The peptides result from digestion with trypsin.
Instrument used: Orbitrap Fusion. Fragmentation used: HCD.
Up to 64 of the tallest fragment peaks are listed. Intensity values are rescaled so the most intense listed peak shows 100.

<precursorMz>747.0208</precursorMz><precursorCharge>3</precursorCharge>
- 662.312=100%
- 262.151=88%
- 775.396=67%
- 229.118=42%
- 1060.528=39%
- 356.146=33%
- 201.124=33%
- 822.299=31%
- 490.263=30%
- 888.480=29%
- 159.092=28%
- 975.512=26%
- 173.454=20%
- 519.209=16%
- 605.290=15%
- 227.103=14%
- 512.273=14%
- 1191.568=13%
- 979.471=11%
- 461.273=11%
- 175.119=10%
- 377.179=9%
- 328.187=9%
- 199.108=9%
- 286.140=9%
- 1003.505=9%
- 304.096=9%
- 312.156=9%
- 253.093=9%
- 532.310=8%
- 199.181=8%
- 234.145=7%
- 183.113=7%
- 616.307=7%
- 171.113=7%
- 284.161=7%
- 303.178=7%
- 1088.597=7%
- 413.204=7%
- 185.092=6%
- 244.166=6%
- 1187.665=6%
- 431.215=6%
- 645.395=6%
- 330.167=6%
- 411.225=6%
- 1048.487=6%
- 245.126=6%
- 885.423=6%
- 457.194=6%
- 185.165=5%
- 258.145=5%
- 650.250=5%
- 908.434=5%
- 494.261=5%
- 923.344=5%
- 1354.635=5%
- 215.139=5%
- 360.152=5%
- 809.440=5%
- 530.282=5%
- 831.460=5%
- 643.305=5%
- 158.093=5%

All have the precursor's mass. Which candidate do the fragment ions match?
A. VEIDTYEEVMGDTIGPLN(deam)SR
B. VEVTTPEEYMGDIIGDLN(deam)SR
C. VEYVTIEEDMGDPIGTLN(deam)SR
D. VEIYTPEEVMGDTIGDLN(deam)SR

B, namely VEVTTPEEYMGDIIGDLN(deam)SR. How many b and y ions does each candidate match? 5 for A, 17 for B, 5 for C and 11 for D.

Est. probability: 0.99
Identified fragments: y1 +R = 175.12; y2 +S = 262.15; y3 +N(deam) = 377.18; y4 +L = 490.26; y5 +D = 605.29; y6 +G = 662.31; y7 +I = 775.40; y8 +I = 888.48; y9 +D = 1003.51; y10 +G = 1060.53; y11 +M = 1191.57; y12 +Y = 1354.64; b2 +VE = 229.12; b3 +V = 328.19; b5 +TT = 530.28; b8 +PEE = 885.42; b9 +Y = 1048.49; y1-NH3 = 158.09; y2-NH3 = 245.13; y3-NH3 = 360.15; b4-H2O = 411.23; b5-H2O = 512.27; a2 = 201.12; int IG = 171.11; int TP = 199.11; int PE = 227.10; int GDI = 286.14; int MGD = 304.10; int EVT-H2O = 312.16; int EVT = 330.17; int PEE = 356.15; int EVTT = 431.22; int TPEE = 457.19; int PEEY = 519.21; int PEEYM = 650.25